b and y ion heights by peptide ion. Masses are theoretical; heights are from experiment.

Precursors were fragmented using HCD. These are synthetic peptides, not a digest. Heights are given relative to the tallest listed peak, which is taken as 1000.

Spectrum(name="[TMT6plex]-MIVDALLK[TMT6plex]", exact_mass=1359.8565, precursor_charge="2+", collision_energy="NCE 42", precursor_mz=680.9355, data=[(361.211, 1000, "b(1)"), (376.276, 640, "y(1)"), (474.295, 520, "b(2)"), (489.360, 360, "y(2)"), (573.363, 180, "b(3)"), (602.444, 150, "y(3)"), (673.481, 370, "y(4)"), (688.390, 610, "b(4)"), (759.427, 350, "b(5)"), (788.508, 160, "y(5)"), (872.511, 200, "b(6)"), (887.576, 130, "y(6)"), (985.595, 60, "b(7)"), (1000.660, 80, "y(7)")])

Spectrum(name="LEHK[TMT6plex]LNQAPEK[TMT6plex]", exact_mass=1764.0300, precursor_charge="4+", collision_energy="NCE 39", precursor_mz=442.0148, data=[(243.134, 30, "b(2)"), (301.689, 280, "y(3) 2+"), (322.197, 90, "b(6) 3+"), (364.884, 30, "b(7) 3+"), (369.229, 340, "b(4) 2+"), (376.276, 650, "y(1)"), (380.193, 130, "b(3)"), (425.771, 380, "b(5) 2+"), (482.793, 460, "b(6) 2+"), (505.318, 490, "y(2)"), (546.822, 310, "b(7) 2+"), (582.340, 50, "b(8) 2+"), (602.371, 1000, "y(3)"), (673.408, 20, "y(4)"), (737.451, 40, "b(4)"), (850.535, 20, "b(5)")])

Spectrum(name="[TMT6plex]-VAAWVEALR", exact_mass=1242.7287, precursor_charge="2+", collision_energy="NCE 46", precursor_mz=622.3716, data=[(175.119, 910, "y(1)"), (288.203, 110, "y(2)"), (329.239, 420, "b(1)"), (359.240, 360, "y(3)"), (400.276, 490, "b(2)"), (471.313, 1000, "b(3)"), (488.283, 70, "y(4)"), (587.351, 70, "y(5)"), (657.392, 730, "b(4)"), (756.461, 270, "b(5)"), (773.430, 60, "y(6)"), (844.468, 80, "y(7)"), (885.503, 190, "b(6)"), (915.505, 170, "y(8)"), (956.540, 20, "b(7)")])

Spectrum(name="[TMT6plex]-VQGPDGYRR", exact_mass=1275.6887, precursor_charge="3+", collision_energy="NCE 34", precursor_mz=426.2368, data=[(175.119, 160, "y(1)"), (276.156, 1000, "y(4) 2+"), (329.239, 120, "b(1)"), (382.196, 30, "y(6) 2+"), (410.707, 30, "y(7) 2+"), (457.297, 100, "b(2)"), (474.736, 50, "y(8) 2+"), (514.319, 170, "b(3)"), (551.305, 40, "y(4)"), (551.796, 60, "b(8) 2+"), (726.398, 290, "b(5)"), (783.420, 10, "b(6)")])

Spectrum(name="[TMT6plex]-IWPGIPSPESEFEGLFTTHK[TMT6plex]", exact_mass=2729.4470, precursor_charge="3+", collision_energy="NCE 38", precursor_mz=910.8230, data=[(257.171, 140, "y(2) 2+"), (307.695, 100, "y(3) 2+"), (343.254, 430, "b(1)"), (358.219, 60, "y(4) 2+"), (376.276, 410, "y(1)"), (431.753, 120, "y(5) 2+"), (488.295, 30, "y(6) 2+"), (513.335, 400, "y(2)"), (516.806, 90, "y(7) 2+"), (529.334, 480, "b(2)"), (581.327, 30, "y(8) 2+"), (614.382, 280, "y(3)"), (626.386, 20, "b(3)"), (654.861, 40, "y(9) 2+"), (683.408, 370, "b(4)"), (715.430, 320, "y(4)"), (762.898, 30, "y(11) 2+"), (796.492, 1000, "b(5)"), (862.498, 320, "y(5)"), (875.946, 50, "y(13) 2+"), (967.989, 70, "y(15) 2+"), (975.582, 70, "y(6)"), (980.577, 250, "b(7)"), (1032.604, 200, "y(7)"), (1161.646, 90, "y(8)"), (1206.672, 30, "b(9)"), (1308.715, 70, "y(9)")])